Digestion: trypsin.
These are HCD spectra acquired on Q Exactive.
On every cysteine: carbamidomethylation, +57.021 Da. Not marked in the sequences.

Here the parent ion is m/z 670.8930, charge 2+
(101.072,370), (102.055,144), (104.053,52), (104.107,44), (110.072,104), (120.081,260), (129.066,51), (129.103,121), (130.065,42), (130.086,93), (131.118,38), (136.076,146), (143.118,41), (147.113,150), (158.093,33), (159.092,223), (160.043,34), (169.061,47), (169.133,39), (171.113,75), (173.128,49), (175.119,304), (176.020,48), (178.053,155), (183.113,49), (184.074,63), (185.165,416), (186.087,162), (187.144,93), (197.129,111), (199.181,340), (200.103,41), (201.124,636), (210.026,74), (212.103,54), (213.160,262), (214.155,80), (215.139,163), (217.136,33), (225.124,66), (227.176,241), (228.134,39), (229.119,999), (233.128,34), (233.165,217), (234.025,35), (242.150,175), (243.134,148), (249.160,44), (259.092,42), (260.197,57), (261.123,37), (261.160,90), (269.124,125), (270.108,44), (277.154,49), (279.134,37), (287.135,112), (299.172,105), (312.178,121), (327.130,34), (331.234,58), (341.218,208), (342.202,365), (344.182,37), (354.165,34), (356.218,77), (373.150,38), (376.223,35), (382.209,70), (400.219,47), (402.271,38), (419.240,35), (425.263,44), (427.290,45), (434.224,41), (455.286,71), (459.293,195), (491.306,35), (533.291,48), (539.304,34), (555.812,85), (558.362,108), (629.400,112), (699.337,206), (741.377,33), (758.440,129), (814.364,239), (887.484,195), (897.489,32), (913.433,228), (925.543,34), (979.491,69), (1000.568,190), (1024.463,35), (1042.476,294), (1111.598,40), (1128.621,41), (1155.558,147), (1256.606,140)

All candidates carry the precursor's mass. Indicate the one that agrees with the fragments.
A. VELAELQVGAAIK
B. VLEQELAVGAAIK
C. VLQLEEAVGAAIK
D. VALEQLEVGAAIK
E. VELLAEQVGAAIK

C. Compare the matched b and y ions: 8 for A, 10 for B, 13 for C, 7 for D and 9 for E.

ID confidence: 0.99
Peak annotations:
a2: 185.17
imm Q: 101.07
b2: 213.16
b3: 341.22
y5: 459.29
y9: 887.48
y10: 1000.57
y1: 147.11
imm E: 102.06
y8: 758.44
y1-H2O: 129.10
y7: 629.40
y6: 558.36
y1-NH3: 130.09
y11-H2O^2+: 555.81
y3: 331.23
y2: 260.20
y11: 1128.62
y11-NH3: 1111.60
y4: 402.27